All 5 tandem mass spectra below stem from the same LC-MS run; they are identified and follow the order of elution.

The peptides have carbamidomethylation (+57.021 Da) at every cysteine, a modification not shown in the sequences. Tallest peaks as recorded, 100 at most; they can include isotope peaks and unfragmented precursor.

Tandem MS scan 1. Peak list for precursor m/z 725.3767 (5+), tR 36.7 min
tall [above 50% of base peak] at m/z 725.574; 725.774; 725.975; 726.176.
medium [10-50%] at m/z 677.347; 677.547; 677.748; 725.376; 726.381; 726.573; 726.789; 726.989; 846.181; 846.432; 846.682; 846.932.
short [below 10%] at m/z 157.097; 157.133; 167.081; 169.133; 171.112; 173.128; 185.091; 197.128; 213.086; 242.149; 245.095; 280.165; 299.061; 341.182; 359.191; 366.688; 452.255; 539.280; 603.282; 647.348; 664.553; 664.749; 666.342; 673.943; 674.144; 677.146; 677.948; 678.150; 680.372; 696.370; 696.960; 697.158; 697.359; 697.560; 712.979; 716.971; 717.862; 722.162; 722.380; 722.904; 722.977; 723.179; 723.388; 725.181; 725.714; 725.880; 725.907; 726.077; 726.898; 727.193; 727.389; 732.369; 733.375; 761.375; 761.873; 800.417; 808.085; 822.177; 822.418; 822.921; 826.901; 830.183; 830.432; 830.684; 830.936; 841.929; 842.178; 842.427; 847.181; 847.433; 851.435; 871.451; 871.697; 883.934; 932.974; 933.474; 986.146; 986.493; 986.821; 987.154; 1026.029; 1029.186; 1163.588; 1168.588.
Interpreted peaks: {"359.191": "y3", "603.282": "y5", "717.862": "y13++", "761.375": "y14++", "826.901": "y15++", "932.974": "y17++", "1026.029": "y19++", "986.146": "y27+++", "677.146": "y31^5", "696.960": "y32^5", "242.149": "b3", "830.432": "b16++", "1163.588": "b22++", "341.182": "y3-H2O", "539.280": "y5-CH4SO", "871.451": "b17-NH3++", "725.376": "parent^5", "677.347": "y31^5 isotope", "677.547": "y31^5 2nd isotope", "677.748": "y31^5 3rd isotope", "697.158": "y32^5 isotope", "697.359": "y32^5 2nd isotope", "697.560": "y32^5 3rd isotope", "725.574": "parent^5 isotope", "725.774": "parent^5 2nd isotope", "725.975": "parent^5 3rd isotope", "761.873": "y14++ isotope", "830.936": "b16++ isotope", "933.474": "y17++ isotope"}
Possible identities:
#1 AAVPSIKFCLDNGAKSVVLMSHLGRPDGVPM[Oxidation]PDK, probability 90%
Precursor error: +0.0 ppm

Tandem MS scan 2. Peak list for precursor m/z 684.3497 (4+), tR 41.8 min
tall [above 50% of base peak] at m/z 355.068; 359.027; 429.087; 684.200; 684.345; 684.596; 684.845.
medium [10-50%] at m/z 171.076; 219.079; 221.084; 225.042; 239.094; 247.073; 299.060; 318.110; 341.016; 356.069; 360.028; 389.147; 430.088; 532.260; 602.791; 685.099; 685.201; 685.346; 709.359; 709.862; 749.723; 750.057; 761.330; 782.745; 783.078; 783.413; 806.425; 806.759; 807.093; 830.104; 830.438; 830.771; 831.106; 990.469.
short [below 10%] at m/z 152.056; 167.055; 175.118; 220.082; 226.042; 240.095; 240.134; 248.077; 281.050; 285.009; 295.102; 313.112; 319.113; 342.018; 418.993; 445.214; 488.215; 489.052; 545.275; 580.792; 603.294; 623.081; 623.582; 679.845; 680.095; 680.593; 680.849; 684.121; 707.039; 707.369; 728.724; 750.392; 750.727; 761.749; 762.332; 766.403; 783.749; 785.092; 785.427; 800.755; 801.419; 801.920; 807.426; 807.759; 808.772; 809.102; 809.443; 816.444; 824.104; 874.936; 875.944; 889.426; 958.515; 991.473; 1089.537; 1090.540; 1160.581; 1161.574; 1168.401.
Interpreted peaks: {"175.118": "y1", "532.260": "y4", "761.330": "y6", "889.426": "y7", "445.214": "y7++", "990.469": "y8", "1089.537": "y9", "545.275": "y9++", "1160.581": "y10", "580.792": "y10++", "709.359": "y13++", "801.419": "y15++", "874.936": "y16++", "707.039": "y19+++", "749.723": "y20+++", "782.745": "y21+++", "806.425": "y22+++", "830.104": "y23+++", "247.073": "b2", "318.110": "b3", "389.147": "b4", "488.215": "b5", "602.791": "b11++", "219.079": "a2", "679.845": "parent-H2O++++", "680.095": "parent-NH3++++", "684.345": "parent++++", "220.082": "a2 isotope", "248.077": "b2 isotope", "319.113": "b3 isotope", "603.294": "b11++ isotope", "684.596": "parent++++ isotope", "684.845": "parent++++ 2nd isotope", "685.099": "parent++++ 3rd isotope", "707.369": "y19+++ isotope", "709.862": "y13++ isotope", "750.057": "y20+++ isotope", "750.392": "y20+++ 2nd isotope", "750.727": "y20+++ 3rd isotope", "762.332": "y6 isotope", "783.078": "y21+++ isotope", "783.413": "y21+++ 2nd isotope", "783.749": "y21+++ 3rd isotope", "801.920": "y15++ isotope", "806.759": "y22+++ isotope", "807.093": "y22+++ 2nd isotope", "807.426": "y22+++ 3rd isotope", "830.438": "y23+++ isotope", "830.771": "y23+++ 2nd isotope", "831.106": "y23+++ 3rd isotope", "991.473": "y8 isotope", "1090.540": "y9 isotope", "1161.574": "y10 isotope"}
Possible identities:
#1 DMAAVQRTLM[Oxidation]ALGSLAVTKNDGHYR, probability 99%
Precursor error: +0.2 ppm

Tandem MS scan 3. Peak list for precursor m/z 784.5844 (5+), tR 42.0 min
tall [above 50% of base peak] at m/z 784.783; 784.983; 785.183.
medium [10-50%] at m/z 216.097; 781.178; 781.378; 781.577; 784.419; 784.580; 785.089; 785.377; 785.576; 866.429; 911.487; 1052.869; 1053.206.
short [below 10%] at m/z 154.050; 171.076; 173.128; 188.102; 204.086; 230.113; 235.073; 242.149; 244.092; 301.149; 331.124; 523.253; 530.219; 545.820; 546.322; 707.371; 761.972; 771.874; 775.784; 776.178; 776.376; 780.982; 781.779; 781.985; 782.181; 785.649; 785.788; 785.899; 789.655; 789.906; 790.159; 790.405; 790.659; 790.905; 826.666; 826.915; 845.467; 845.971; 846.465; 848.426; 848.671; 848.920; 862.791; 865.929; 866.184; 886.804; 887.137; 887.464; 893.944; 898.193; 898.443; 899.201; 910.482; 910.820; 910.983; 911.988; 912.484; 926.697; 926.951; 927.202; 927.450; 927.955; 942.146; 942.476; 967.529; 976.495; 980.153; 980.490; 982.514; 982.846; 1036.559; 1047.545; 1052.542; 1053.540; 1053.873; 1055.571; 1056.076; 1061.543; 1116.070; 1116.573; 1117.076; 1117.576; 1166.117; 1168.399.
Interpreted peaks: {"545.820": "y9++", "845.467": "y15++", "910.983": "y16++", "967.529": "y17++", "1116.070": "y19++", "862.791": "y22+++", "1052.542": "y28+++", "216.097": "b2", "331.124": "b3", "530.219": "b5", "188.102": "a2", "780.982": "parent-H2O^5", "781.178": "parent-NH3^5", "784.580": "parent^5", "546.322": "y9++ isotope", "781.378": "parent-NH3^5 isotope", "781.577": "parent-NH3^5 2nd isotope", "781.779": "parent-NH3^5 3rd isotope", "784.783": "parent^5 isotope", "784.983": "parent^5 2nd isotope", "785.183": "parent^5 3rd isotope", "845.971": "y15++ isotope", "911.487": "y16++ isotope", "911.988": "y16++ 2nd isotope", "912.484": "y16++ 3rd isotope", "1052.869": "y28+++ isotope", "1053.206": "y28+++ 2nd isotope", "1053.540": "y28+++ 3rd isotope", "1116.573": "y19++ isotope", "1117.076": "y19++ 2nd isotope", "1117.576": "y19++ 3rd isotope"}
Possible identities:
#1 NTDQASM[Oxidation]PDNTAAQKVCHLMGINVTDFTRSILTPR, probability 90%
Precursor error: +0.9 ppm

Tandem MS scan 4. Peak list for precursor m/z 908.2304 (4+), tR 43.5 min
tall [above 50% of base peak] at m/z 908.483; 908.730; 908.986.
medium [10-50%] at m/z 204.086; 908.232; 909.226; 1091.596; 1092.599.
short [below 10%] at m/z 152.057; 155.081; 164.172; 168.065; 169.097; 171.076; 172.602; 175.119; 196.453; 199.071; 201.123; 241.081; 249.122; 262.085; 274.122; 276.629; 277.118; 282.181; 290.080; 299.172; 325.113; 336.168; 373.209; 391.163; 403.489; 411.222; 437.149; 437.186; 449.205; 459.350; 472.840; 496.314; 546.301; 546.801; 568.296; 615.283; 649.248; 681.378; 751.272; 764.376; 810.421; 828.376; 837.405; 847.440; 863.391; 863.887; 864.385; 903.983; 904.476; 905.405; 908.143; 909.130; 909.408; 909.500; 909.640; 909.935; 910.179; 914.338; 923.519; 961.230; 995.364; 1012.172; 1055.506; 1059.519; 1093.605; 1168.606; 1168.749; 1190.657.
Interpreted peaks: {"175.119": "y1", "568.296": "y5", "681.378": "y6", "810.421": "y7", "1091.596": "y10", "546.301": "y10++", "1190.657": "y11", "290.080": "b2", "437.149": "b3", "751.272": "b6", "914.338": "b7", "262.085": "a2", "908.232": "parent++++", "282.181": "int(PAL)", "299.172": "int(IAN)", "391.163": "int(FQD)", "411.222": "int(PALE)", "449.205": "int(DAYV)", "546.801": "y10++ isotope", "908.483": "parent++++ isotope", "908.730": "parent++++ 2nd isotope", "908.986": "parent++++ 3rd isotope", "1092.599": "y10 isotope", "1093.605": "y10 2nd isotope"}
Possible identities:
#1 CEFQDAYVLLSEKKISSIQSIVPALEIANAHR, probability 90%
Precursor error: +0.0 ppm

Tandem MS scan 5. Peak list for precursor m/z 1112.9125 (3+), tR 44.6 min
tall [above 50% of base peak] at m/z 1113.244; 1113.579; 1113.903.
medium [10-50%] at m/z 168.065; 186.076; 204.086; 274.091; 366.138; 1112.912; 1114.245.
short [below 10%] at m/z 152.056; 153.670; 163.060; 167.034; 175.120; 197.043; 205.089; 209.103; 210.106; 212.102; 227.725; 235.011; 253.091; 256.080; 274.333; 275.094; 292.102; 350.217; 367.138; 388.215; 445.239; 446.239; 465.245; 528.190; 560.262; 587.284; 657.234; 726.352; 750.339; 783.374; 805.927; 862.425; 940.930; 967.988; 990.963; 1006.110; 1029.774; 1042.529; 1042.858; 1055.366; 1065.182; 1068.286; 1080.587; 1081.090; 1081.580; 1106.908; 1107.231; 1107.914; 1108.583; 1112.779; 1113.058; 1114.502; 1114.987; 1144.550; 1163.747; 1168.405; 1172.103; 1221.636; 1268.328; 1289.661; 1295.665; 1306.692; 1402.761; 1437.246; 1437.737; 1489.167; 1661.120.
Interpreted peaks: {"388.215": "y4", "445.239": "y5", "560.262": "y6", "1289.661": "y13", "1402.761": "y14", "805.927": "y16++", "350.217": "b3", "465.245": "b4", "726.352": "b6", "783.374": "b7", "967.988": "b18++", "1106.908": "parent-H2O+++", "1112.912": "parent+++", "446.239": "y5 isotope", "1113.244": "parent+++ isotope", "1113.579": "parent+++ 2nd isotope"}
Possible identities:
#1 VIHDNFGIVEGLMTTVHAITATQKTVDGPSGK, probability 90%
Precursor error: -0.8 ppm

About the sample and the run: Cleavage enzyme: trypsin. Precursors were fragmented using HCD.